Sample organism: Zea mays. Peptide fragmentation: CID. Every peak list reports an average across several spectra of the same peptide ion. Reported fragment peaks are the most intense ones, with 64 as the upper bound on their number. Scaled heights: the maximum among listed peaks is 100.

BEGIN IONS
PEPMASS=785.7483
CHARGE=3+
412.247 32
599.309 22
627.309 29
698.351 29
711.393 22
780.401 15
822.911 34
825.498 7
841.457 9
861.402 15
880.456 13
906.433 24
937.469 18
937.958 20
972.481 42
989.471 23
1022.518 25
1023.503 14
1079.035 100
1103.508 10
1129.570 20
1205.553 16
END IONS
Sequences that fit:
#1 VVNVADILDVLTNGAYASVEHR 0.90
Modified residues: none
Elemental formula: C103H167N29O34
Theoretical neutral mass: 2354.2230 Da
Peak assignments: 627.309 y5, 698.351 y6, 861.402 y7, 989.471 y9, 1103.508 y10, 822.911 y15^2+, 972.481 y18^2+, 1079.035 y20^2+, 412.247 b4, 711.393 b7